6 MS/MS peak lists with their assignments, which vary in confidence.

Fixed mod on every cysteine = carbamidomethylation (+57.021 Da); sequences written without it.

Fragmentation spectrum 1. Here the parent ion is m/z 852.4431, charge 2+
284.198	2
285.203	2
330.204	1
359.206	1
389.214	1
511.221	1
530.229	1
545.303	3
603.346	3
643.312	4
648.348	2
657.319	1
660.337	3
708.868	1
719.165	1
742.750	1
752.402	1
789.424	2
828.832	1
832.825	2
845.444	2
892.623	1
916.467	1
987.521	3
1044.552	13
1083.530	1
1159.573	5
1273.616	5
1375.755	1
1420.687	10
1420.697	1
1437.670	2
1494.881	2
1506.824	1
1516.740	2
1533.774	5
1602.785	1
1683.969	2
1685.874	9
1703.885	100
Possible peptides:
- GIIFNN[+0.9840]GPTWK[+86.0368]DVR (uncertain)
Measured neutral mass: 1702.872 Da
Interpreted peaks:
284.198	2	b3
285.203	2	?
330.204	1	?
359.206	1	?
389.214	1	y3
511.221	1	?
530.229	1	?
545.303	3	b5
603.346	3	y4
643.312	4	b6-NH3
648.348	2	?
657.319	1	?
660.337	3	b6
708.868	1	?
719.165	1	?
742.750	1	?
752.402	1	?
789.424	2	y5
828.832	1	?
832.825	2	?
845.444	2	?
892.623	1	?
916.467	1	?
987.521	3	y7
1044.552	13	y8
1083.530	1	b10-H2O
1159.573	5	y9
1273.616	5	y10
1375.755	1	?
1420.687	10	y11
1420.697	1	?
1437.670	2	?
1494.881	2	?
1506.824	1	?
1516.740	2	y12-NH3
1533.774	5	y12
1602.785	1	?
1683.969	2	?
1685.874	9	?
1703.885	100	parent

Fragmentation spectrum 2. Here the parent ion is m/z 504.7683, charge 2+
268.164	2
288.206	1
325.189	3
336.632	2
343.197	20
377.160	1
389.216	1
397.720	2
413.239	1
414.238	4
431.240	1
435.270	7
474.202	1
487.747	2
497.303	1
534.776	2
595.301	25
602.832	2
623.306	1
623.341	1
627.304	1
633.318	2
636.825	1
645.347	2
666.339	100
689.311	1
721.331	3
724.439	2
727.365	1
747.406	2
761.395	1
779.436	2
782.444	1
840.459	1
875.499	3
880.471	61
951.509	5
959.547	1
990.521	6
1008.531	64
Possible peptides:
- GAK[+86.0368]ACFLR (probable)
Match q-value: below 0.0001
Measured neutral mass: 1007.522 Da
Interpreted peaks:
268.164	2	?
288.206	1	y2
325.189	3	b3-H2O
336.632	2	?
343.197	20	b3
377.160	1	?
389.216	1	?
397.720	2	?
413.239	1	?
414.238	4	b4
431.240	1	?
435.270	7	y3
474.202	1	?
487.747	2	?
497.303	1	?
534.776	2	?
595.301	25	y4
602.832	2	?
623.306	1	?
623.341	1	?
627.304	1	?
633.318	2	?
636.825	1	?
645.347	2	?
666.339	100	y5
689.311	1	?
721.331	3	b6
724.439	2	?
727.365	1	?
747.406	2	?
761.395	1	?
779.436	2	?
782.444	1	?
840.459	1	?
875.499	3	?
880.471	61	y6
951.509	5	y7
959.547	1	?
990.521	6	?
1008.531	64	parent

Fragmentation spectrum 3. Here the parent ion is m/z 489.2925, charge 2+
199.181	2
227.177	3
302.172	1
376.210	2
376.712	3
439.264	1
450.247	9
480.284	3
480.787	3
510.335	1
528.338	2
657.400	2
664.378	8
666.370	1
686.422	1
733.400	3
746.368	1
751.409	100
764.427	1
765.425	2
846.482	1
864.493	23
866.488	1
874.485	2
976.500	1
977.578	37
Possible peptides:
- LLSK[+86.0368]FGAR (probable)
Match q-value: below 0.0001
Organism: Mus musculus
Measured neutral mass: 976.570 Da
Interpreted peaks:
199.181	2	a2
227.177	3	b2
302.172	1	SK[+86.0368] internal
376.210	2	y6^2
376.712	3	?
439.264	1	?
450.247	9	y4
480.284	3	parent-H2O^2
480.787	3	parent-NH3^2
510.335	1	b4-H2O
528.338	2	b4
657.400	2	b5-H2O
664.378	8	y5
666.370	1	?
686.422	1	?
733.400	3	y6-H2O
746.368	1	?
751.409	100	y6
764.427	1	?
765.425	2	?
846.482	1	y7-H2O
864.493	23	y7
866.488	1	?
874.485	2	?
976.500	1	?
977.578	37	parent

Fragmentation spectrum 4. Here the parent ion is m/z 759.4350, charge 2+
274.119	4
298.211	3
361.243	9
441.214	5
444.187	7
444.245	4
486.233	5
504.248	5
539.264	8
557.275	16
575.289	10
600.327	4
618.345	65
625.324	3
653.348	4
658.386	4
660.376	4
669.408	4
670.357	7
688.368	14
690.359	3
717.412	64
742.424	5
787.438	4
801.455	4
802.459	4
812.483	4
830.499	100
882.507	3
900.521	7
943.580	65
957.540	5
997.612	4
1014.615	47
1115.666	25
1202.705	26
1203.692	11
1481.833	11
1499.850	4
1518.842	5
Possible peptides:
- MALSTAILVGEAK[+86.0368]K (probable)
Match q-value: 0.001
Organism: Mus musculus
Measured neutral mass: 1516.855 Da
Peptide ends: one end was not made by the enzyme
Interpreted peaks:
274.119	4	?
298.211	3	AIL internal
361.243	9	y2
441.214	5	?
444.187	7	?
444.245	4	?
486.233	5	b5-H2O
504.248	5	b5
539.264	8	?
557.275	16	b6-H2O
575.289	10	b6
600.327	4	?
618.345	65	y5
625.324	3	?
653.348	4	?
658.386	4	?
660.376	4	a7
669.408	4	?
670.357	7	b7-H2O
688.368	14	b7
690.359	3	?
717.412	64	y6
742.424	5	?
787.438	4	?
801.455	4	b8
802.459	4	b8+i
812.483	4	y7-H2O
830.499	100	y7
882.507	3	b9-H2O
900.521	7	b9
943.580	65	y8
957.540	5	b10
997.612	4	?
1014.615	47	y9
1115.666	25	y10
1202.705	26	y11
1203.692	11	?
1481.833	11	?
1499.850	4	?
1518.842	5	?

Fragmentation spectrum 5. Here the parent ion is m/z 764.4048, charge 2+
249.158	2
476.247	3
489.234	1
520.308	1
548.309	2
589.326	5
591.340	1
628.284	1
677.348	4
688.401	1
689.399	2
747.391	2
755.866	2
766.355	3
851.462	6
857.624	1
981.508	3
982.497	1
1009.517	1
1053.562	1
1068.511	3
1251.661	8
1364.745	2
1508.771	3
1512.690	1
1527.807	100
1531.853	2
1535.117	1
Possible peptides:
- YLGK[+86.0368]EYVIATER (probable)
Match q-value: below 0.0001
Organism: Mus musculus
Measured neutral mass: 1526.795 Da
Interpreted peaks:
249.158	2	a2
476.247	3	y4
489.234	1	?
520.308	1	?
548.309	2	b4
589.326	5	y5
591.340	1	?
628.284	1	?
677.348	4	b5
688.401	1	y6
689.399	2	?
747.391	2	?
755.866	2	?
766.355	3	?
851.462	6	y7
857.624	1	?
981.508	3	?
982.497	1	?
1009.517	1	?
1053.562	1	?
1068.511	3	?
1251.661	8	y10
1364.745	2	y11
1508.771	3	?
1512.690	1	?
1527.807	100	parent
1531.853	2	?
1535.117	1	?

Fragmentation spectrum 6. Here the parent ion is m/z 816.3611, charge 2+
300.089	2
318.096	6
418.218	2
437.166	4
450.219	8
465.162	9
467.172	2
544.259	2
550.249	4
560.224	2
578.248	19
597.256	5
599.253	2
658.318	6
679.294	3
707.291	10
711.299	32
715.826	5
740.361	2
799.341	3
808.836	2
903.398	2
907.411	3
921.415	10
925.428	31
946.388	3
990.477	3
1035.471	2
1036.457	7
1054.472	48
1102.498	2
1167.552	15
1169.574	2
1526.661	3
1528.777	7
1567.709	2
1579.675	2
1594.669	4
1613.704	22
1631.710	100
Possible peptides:
- DSDFLEK[+86.0368]NM[+15.9949]STDK (probable)
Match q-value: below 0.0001
Organism: Mus musculus
Measured neutral mass: 1630.708 Da
Interpreted peaks:
300.089	2	?
318.096	6	b3
418.218	2	?
437.166	4	a4
450.219	8	y4
465.162	9	b4
467.172	2	?
544.259	2	?
550.249	4	a5
560.224	2	?
578.248	19	b5
597.256	5	y5
599.253	2	?
658.318	6	?
679.294	3	a6
707.291	10	b6
711.299	32	y6
715.826	5	?
740.361	2	?
799.341	3	?
808.836	2	?
903.398	2	b7-H2O
907.411	3	y7-H2O
921.415	10	b7
925.428	31	y7
946.388	3	?
990.477	3	y8-CH4SO
1035.471	2	b8
1036.457	7	y8-H2O
1054.472	48	y8
1102.498	2	?
1167.552	15	y9
1169.574	2	?
1526.661	3	?
1528.777	7	?
1567.709	2	?
1579.675	2	?
1594.669	4	?
1613.704	22	?
1631.710	100	parent

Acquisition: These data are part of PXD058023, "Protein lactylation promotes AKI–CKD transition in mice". Organism(s): Mus musculus. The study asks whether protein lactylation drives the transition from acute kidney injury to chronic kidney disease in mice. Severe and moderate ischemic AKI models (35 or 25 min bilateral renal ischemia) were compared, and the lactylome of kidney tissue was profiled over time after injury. Cleavage enzyme: trypsin. Measurements were performed with timsTOF Pro as the instrument. Fragment m/z values are singly charged equivalents where a charge could be assigned, and as recorded otherwise.